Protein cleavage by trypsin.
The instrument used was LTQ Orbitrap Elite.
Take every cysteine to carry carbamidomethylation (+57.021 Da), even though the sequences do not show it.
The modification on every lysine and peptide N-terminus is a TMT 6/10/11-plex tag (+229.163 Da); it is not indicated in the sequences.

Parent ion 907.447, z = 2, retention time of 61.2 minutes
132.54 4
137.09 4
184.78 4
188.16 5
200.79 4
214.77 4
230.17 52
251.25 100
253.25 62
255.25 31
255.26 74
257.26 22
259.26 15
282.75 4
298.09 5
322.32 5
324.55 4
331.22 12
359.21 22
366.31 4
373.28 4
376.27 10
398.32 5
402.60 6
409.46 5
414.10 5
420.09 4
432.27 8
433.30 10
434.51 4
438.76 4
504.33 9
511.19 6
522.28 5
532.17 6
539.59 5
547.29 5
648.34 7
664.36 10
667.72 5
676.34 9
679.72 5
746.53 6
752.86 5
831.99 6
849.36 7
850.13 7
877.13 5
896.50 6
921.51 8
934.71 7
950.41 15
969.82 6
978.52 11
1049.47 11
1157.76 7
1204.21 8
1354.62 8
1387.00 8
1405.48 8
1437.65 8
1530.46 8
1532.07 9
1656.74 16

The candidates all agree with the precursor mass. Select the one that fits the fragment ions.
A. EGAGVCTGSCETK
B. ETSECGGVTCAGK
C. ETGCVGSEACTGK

Answer: B

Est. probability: 99%
Annotation:
376.27	y1
433.30	y2
504.33	y3
664.36	y4
921.51	y7
978.52	y8
1354.62	y11
359.21	b1
547.29	b3
676.34	b4
950.41	b7
1049.47	b8
1437.65	y12-H2O
331.22	a1
432.27	a2
648.34	a4
230.17	intact tag